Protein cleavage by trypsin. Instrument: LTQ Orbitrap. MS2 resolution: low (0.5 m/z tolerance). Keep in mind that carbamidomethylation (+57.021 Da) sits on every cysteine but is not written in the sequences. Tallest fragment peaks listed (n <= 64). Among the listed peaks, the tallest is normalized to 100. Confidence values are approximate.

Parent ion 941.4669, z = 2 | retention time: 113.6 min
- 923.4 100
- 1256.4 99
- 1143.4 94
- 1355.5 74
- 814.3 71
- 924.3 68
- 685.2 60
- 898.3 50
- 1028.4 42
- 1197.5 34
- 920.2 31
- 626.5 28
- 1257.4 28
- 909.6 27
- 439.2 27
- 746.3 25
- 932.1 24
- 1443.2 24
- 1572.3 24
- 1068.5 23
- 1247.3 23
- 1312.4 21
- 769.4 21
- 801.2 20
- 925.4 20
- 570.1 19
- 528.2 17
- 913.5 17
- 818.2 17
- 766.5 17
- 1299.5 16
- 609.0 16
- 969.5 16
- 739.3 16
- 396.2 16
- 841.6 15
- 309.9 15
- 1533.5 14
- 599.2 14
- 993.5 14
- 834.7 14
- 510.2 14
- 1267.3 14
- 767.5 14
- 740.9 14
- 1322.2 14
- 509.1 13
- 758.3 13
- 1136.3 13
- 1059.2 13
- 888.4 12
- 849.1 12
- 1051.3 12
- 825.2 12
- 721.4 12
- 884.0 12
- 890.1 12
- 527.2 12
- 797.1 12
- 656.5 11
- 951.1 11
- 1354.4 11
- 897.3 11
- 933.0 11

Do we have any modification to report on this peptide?
Yes, the following: a heavy SILAC label on R16.

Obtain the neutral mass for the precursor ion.
1880.919 Da [(m/z − 1.00728) × 2].

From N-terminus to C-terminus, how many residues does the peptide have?
16 residues.

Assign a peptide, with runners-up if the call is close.
SLINVVLDDVEDMEER[+6.0201]
Confidence: 0.99

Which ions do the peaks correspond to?
y3 439.2 | b5-NH3 510.2 | b5 527.2 | y4 570.1 | y5 685.2 | b7-H2O 721.4 | b7 739.3 | y6 814.3 | y14++ 841.6 | y15++ 898.3 | y7 913.5 | b9 969.5 | y8 1028.4 | b10 1068.5 | y9 1143.4 | b11 1197.5 | y10 1256.4 | y10 iso1 1257.4 | y11 1355.5

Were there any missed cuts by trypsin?
No missed sites.

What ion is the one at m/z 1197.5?
The peak at m/z 1197.5 is b11: the first 11 residues (SLINVVLDDVE), charge 1+.

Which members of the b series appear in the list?
b5, b7, b9, b10 and b11.